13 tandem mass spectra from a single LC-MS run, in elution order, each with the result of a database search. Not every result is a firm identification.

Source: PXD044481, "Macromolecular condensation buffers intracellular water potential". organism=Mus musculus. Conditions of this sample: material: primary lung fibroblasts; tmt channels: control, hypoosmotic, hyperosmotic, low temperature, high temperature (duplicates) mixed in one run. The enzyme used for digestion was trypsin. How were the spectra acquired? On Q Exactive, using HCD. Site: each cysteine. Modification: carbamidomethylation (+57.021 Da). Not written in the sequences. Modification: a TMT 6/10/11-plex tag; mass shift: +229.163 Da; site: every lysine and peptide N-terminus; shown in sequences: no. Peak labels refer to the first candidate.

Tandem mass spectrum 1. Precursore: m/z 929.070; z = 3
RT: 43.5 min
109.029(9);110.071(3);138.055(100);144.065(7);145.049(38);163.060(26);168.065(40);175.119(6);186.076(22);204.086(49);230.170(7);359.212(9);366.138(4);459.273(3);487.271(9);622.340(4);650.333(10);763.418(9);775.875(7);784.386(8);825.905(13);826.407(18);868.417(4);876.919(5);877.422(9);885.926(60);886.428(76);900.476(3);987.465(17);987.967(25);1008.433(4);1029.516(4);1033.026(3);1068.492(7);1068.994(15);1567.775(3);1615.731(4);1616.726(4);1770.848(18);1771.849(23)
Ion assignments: 175.119 = y1 +R; 359.212 = b1 +E; 487.271 = b2 +Q; 650.333 = b3 +Y; 763.418 = b4 +I; 900.476 = b5 +H; 1029.516 = b6 +E; 459.273 = a2; 622.340 = a3; 138.055 = HexNAc fragment oxonium; 144.065 = HexNAc fragment oxonium; 168.065 = HexNAc-2H2O oxonium; 186.076 = HexNAc-H2O oxonium; 204.086 = HexNAc oxonium; 366.138 = HexHexNAc oxonium; 784.386 = Y0^2; 885.926 = Y1^2; 987.465 = Y2^2; 1068.492 = Y3^2; 1567.775 = Y0; 1770.848 = Y1; 110.071 = imm. H; 230.170 = tag ion; 886.428 = Y1^2 isotope; 987.967 = Y2^2 isotope; 1068.994 = Y3^2 isotope; 1771.849 = Y1 isotope
Candidate peptides: {"EQYIHEN(+1216.42)YSR picked at isotope +1": "90%"}
Mods: an N-glycan of composition HexNAc2Hex5 on N7

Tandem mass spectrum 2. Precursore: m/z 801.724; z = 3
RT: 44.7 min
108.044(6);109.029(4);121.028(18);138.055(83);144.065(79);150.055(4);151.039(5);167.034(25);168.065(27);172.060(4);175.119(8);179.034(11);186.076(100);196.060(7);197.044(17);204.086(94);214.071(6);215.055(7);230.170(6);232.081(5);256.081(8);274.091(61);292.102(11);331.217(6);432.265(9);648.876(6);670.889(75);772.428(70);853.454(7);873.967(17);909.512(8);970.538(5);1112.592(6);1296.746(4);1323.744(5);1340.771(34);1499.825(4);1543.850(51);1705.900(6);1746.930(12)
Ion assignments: 175.119 = y1 +R; 909.512 = y9; 331.217 = b1 +T; 432.265 = b2 +T; 970.538 = b8; 138.055 = HexNAc fragment oxonium; 144.065 = HexNAc fragment oxonium; 168.065 = HexNAc-2H2O oxonium; 186.076 = HexNAc-H2O oxonium; 204.086 = HexNAc oxonium; 274.091 = NeuAc-H2O oxonium; 292.102 = NeuAc oxonium; 670.889 = Y0^2; 772.428 = Y1^2; 1340.771 = Y0; 1543.850 = Y1; 230.170 = tag ion
Candidate peptides: {"TTPPTAATPVR, carrying O-linked sugar of composition HexNAc3Hex1NeuAc1 (+1062.386 Da) at an undetermined site": "90%"}

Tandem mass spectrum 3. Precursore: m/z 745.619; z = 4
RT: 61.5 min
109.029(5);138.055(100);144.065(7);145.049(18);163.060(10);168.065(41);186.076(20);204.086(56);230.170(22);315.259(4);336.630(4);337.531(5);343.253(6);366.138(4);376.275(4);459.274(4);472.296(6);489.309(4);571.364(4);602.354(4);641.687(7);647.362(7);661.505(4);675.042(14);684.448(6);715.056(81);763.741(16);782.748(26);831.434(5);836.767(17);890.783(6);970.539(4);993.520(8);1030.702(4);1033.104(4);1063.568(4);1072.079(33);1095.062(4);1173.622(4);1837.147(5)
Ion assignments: 376.275 = y1 +K; 343.253 = b1 +I; 472.296 = b2 +E; 571.364 = b3 +V; 684.448 = b4 +L; 489.309 = b6^2 +HR; 602.354 = b8^2 +PE; 315.259 = a1; 138.055 = HexNAc fragment oxonium; 144.065 = HexNAc fragment oxonium; 168.065 = HexNAc-2H2O oxonium; 186.076 = HexNAc-H2O oxonium; 204.086 = HexNAc oxonium; 366.138 = HexHexNAc oxonium; 647.362 = Y0^3; 715.056 = Y1^3; 763.741 = Y1+Fuc^3; 782.748 = Y2^3; 831.434 = Y2+Fuc^3; 836.767 = Y3^3; 890.783 = Y4^3; 970.539 = Y0^2; 1072.079 = Y1^2; 1173.622 = Y2^2; 230.170 = tag ion
Candidate peptides: {"IEVLHRPEN(+1038.38)CSK picked at isotope +1": "90%"}
Mods: an N-glycan of composition HexNAc2Hex3Fuc1 on N9

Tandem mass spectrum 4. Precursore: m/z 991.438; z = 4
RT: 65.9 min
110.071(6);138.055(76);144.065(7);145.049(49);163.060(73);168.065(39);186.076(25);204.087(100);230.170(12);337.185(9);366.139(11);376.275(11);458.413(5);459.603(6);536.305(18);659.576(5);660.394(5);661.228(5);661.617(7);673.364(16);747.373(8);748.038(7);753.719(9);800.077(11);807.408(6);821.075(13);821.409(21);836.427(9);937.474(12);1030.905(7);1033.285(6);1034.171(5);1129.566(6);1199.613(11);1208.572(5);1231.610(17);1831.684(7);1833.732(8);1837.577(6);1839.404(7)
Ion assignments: nothing assigned
Candidate peptides: unidentified

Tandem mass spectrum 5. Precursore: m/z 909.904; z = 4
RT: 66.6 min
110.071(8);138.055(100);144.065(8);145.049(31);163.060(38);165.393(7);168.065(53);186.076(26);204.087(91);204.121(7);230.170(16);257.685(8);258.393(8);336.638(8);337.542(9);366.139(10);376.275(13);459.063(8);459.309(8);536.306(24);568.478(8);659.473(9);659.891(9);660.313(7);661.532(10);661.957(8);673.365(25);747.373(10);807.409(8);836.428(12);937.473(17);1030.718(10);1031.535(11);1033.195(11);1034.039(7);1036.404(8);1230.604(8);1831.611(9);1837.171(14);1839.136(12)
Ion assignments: nothing assigned
Candidate peptides: not identified

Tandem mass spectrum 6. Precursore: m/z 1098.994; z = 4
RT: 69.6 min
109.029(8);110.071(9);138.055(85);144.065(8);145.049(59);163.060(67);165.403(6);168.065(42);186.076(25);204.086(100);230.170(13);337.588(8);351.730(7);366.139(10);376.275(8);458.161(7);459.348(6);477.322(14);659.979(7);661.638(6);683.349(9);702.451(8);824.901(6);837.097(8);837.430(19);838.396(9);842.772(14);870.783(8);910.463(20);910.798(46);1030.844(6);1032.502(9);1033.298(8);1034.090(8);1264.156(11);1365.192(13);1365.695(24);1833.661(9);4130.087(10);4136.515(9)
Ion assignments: 376.275 = y1 +K; 477.322 = y2 +T; 702.451 = b2 +KD; 351.730 = b2^2; 838.396 = b10^2; 138.055 = HexNAc fragment oxonium; 144.065 = HexNAc fragment oxonium; 168.065 = HexNAc-2H2O oxonium; 186.076 = HexNAc-H2O oxonium; 204.086 = HexNAc oxonium; 366.139 = HexHexNAc oxonium; 842.772 = Y0^3; 910.463 = Y1^3; 1365.192 = Y1^2; 110.071 = imm. H; 230.170 = tag ion; 910.798 = Y1^3 isotope; 1365.695 = Y1^2 isotope
Candidate peptides: {"KDTCAQECSHFN(+1864.63)LTK picked at isotope +2": "90%"}
Mods: an N-glycan of composition HexNAc2Hex9 on N12

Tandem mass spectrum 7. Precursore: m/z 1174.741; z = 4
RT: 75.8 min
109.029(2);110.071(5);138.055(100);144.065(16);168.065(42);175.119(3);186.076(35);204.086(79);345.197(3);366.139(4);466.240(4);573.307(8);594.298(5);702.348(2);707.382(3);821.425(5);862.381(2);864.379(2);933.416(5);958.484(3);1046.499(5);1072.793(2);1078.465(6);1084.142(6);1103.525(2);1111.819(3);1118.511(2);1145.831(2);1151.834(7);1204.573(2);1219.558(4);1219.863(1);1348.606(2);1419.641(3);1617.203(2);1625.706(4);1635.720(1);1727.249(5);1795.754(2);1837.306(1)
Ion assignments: 175.119 = y1 +R; 466.240 = y4 +GSF; 594.298 = y5 +Q; 707.382 = y6 +I; 821.425 = y7 +N; 958.484 = y8 +H; 1118.511 = y9 +C; 1219.558 = y10 +T; 1348.606 = y11 +E; 1419.641 = y12 +A; 1635.720 = y14 +SE; 1795.754 = y15 +C; 345.197 = b1 +D; 573.307 = b3 +LD; 702.348 = b4 +E; 862.381 = b5 +C; 933.416 = b6 +A; 1046.499 = b7 +L; 1103.525 = b8 +G; 1204.573 = b9 +T; 138.055 = HexNAc fragment oxonium; 144.065 = HexNAc fragment oxonium; 168.065 = HexNAc-2H2O oxonium; 186.076 = HexNAc-H2O oxonium; 204.086 = HexNAc oxonium; 366.139 = HexHexNAc oxonium; 1084.142 = Y0^3; 1151.834 = Y1^3; 1625.706 = Y0^2; 1727.249 = Y1^2; 110.071 = imm. H
Candidate peptides: {"DLDECALGTHNCSEAETCHNIQGSFR plus an N-glycan near 1445 Da; its composition is open, taking the precursor as the M+1 isotope peak": "90%"}

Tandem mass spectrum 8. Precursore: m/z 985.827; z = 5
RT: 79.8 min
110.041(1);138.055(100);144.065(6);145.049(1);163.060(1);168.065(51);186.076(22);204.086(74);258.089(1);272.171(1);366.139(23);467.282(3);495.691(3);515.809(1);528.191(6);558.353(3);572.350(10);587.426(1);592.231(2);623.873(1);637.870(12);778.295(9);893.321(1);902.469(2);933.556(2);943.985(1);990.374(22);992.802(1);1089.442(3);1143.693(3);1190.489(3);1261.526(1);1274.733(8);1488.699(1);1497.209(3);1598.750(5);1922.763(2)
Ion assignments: 272.171 = y2 +PR; 592.231 = y4 +CC; 778.295 = y6 +GE; 893.321 = y7 +D; 990.374 = y8 +P; 495.691 = y8^2; 1089.442 = y9 +V; 1190.489 = y10 +T; 1261.526 = y11 +A; 587.426 = b1 +K; 933.556 = b4 +VSC; 467.282 = b4^2; 515.809 = b5^2 +P; 1143.693 = b6 +I; 572.350 = b6^2; 1274.733 = b7 +M; 637.870 = b7^2; 902.469 = b12^2; 943.985 = b13-H2O^2; 138.055 = HexNAc fragment oxonium; 144.065 = HexNAc fragment oxonium; 168.065 = HexNAc-2H2O oxonium; 186.076 = HexNAc-H2O oxonium; 204.086 = HexNAc oxonium; 366.139 = HexHexNAc oxonium; 528.191 = Hex2HexNAc oxonium; 1497.209 = Y0^2; 1598.750 = Y1^2; 258.089 = internal CP
Candidate peptides: {"KVSCPIMPCSNATVPDGECCPR, glycosylated (about 1931 Da of glycan, composition uncertain), taking the precursor as the M+1 isotope peak": "90%"}

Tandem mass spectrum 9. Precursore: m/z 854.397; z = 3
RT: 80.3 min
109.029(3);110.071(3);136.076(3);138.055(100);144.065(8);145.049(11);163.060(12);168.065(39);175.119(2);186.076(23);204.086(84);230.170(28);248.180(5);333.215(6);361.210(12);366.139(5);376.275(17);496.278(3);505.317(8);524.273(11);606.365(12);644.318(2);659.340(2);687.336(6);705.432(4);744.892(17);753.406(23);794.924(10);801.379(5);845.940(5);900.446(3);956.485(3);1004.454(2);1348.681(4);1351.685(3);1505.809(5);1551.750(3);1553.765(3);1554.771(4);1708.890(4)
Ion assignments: 376.275 = y1 +K; 505.317 = y2 +E; 606.365 = y3 +T; 705.432 = y4 +V; 361.210 = b1 +M; 524.273 = b2 +Y; 687.336 = b3 +Y; 801.379 = b4 +N; 900.446 = b5 +V; 333.215 = a1; 496.278 = a2; 659.340 = a3; 138.055 = HexNAc fragment oxonium; 144.065 = HexNAc fragment oxonium; 168.065 = HexNAc-2H2O oxonium; 186.076 = HexNAc-H2O oxonium; 204.086 = HexNAc oxonium; 366.139 = HexHexNAc oxonium; 753.406 = Y0^2; 956.485 = Y2^2; 1505.809 = Y0; 1708.890 = Y1; 136.076 = imm. Y; 230.170 = tag ion
Candidate peptides: {"MYYN(+1054.37)VTEK picked at isotope +1": "90%"}
Mods: an N-glycan of composition HexNAc2Hex4 on N4

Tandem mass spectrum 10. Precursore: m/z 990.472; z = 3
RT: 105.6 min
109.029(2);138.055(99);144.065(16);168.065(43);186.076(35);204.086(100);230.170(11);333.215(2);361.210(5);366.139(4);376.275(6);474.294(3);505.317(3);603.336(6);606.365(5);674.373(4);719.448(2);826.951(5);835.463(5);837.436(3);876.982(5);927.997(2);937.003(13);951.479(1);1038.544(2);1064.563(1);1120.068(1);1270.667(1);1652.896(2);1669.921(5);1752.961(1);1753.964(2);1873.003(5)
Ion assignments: 376.275 = y1 +K; 505.317 = y2 +E; 606.365 = y3 +T; 719.448 = y4 +L; 361.210 = b1 +M; 474.294 = b2 +L; 603.336 = b3 +E; 674.373 = b4 +A; 837.436 = b5 +Y; 951.479 = b6 +N; 1064.563 = b7 +L; 333.215 = a1; 138.055 = HexNAc fragment oxonium; 144.065 = HexNAc fragment oxonium; 168.065 = HexNAc-2H2O oxonium; 186.076 = HexNAc-H2O oxonium; 204.086 = HexNAc oxonium; 366.139 = HexHexNAc oxonium; 835.463 = Y0^2; 937.003 = Y1^2; 1038.544 = Y2^2; 1669.921 = Y0; 1873.003 = Y1; 230.170 = tag ion
Candidate peptides: {"MLEAYN(+1298.48)LTEK picked at isotope +1": "90%"}
Mods: an N-glycan of composition HexNAc4Hex3 on N6

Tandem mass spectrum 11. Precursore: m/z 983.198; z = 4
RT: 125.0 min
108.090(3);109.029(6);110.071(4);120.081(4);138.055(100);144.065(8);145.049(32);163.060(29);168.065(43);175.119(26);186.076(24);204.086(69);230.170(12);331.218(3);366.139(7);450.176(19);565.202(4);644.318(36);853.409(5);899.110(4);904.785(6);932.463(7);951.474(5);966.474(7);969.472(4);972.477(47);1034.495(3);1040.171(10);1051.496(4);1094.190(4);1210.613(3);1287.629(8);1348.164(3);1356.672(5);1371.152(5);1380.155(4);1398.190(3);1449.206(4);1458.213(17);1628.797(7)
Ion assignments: 175.119 = y1 +R; 450.176 = y3 +CD; 565.202 = y4 +D; 1051.496 = y6 +KE; 1287.629 = y8 +HV; 644.318 = y8^2; 853.409 = y12^2; 331.218 = b1 +T; 138.055 = HexNAc fragment oxonium; 144.065 = HexNAc fragment oxonium; 168.065 = HexNAc-2H2O oxonium; 186.076 = HexNAc-H2O oxonium; 204.086 = HexNAc oxonium; 366.139 = HexHexNAc oxonium; 904.785 = Y0^3; 972.477 = Y1^3; 1040.171 = Y2^3; 1094.190 = Y3^3; 1356.672 = Y0^2; 1458.213 = Y1^2; 110.071 = imm. H; 120.081 = imm. F; 230.170 = tag ion
Candidate peptides: {"TN(+1216.42)SSFIQGFVDHVKEDCDR picked at isotope +1": "90%"}
Mods: an N-glycan of composition HexNAc2Hex5 on N2

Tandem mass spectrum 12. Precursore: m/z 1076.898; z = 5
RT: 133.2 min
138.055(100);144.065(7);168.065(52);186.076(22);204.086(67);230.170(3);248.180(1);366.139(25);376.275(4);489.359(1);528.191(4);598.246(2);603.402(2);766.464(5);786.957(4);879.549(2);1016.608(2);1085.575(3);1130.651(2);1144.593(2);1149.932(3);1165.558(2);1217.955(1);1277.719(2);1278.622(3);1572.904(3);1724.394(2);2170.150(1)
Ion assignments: nothing assigned
Candidate peptides: no confident match

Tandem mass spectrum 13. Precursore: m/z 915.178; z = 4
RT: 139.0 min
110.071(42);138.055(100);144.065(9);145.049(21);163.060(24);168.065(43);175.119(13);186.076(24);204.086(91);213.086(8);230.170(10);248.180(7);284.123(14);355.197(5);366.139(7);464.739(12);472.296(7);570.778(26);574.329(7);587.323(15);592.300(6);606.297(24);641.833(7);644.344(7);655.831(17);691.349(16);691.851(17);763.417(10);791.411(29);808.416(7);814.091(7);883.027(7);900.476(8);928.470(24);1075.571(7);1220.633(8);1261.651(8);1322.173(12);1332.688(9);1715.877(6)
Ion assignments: nothing assigned
Candidate peptides: not identified